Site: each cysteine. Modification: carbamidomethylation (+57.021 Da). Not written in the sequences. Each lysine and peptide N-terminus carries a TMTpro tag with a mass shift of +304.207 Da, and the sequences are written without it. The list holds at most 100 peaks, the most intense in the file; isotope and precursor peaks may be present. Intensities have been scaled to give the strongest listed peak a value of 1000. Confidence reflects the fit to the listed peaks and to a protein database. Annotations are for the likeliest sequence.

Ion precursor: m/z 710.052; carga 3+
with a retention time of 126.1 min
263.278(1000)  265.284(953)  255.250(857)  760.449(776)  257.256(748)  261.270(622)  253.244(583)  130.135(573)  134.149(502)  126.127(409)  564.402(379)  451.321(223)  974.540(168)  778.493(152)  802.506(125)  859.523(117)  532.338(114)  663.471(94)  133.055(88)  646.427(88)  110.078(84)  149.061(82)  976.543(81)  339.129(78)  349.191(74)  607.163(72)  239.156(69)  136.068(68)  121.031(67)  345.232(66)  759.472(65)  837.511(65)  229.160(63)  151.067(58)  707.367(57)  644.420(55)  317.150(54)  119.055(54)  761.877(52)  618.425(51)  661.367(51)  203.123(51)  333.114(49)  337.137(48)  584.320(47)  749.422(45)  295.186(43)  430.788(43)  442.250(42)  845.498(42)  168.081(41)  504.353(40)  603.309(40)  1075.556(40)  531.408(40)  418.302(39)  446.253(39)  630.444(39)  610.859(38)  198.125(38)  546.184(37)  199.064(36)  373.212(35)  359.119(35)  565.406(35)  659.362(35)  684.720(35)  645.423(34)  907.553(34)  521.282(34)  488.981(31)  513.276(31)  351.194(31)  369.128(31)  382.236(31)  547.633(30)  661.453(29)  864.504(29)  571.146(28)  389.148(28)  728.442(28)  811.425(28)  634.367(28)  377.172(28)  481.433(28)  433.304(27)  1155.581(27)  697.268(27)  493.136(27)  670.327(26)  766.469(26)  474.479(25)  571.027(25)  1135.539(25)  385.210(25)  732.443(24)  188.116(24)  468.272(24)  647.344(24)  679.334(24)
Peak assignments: {"451.321": "y1+", "564.402": "y2+", "663.471": "y3+", "778.493": "y4+", "907.553": "y5+", "532.338": "b3+", "760.449": "b5+", "859.523": "b6+", "974.540": "b7+", "976.543": "y6-H2O+", "504.353": "a3+", "126.127": "reporter ion", "130.135": "reporter ion", "134.149": "reporter ion", "565.406": "y2+ 13C"}
Putative peptide: GGLLDVDCSEDVIK (confidence 99%)
PTMs: only the fixed ones | Elemental formula: C79[13C]14H156N18[15N]4O31S | Intensity explained: 31% | Measured neutral mass: 2127.134 Da | Cleavage: one end was not made by the enzyme

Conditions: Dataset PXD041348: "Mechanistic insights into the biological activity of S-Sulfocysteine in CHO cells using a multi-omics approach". In terms of species, the sample is from Cricetulus griseus. Sample conditions: run type: fraction series; strain: CHO-K1 GS; material: cells; extract: tryptic peptides, high pH reversed-phase fraction; fraction: fraction 2. Peptides were generated by digestion with trypsin. These spectra were measured on timsTOF Pro.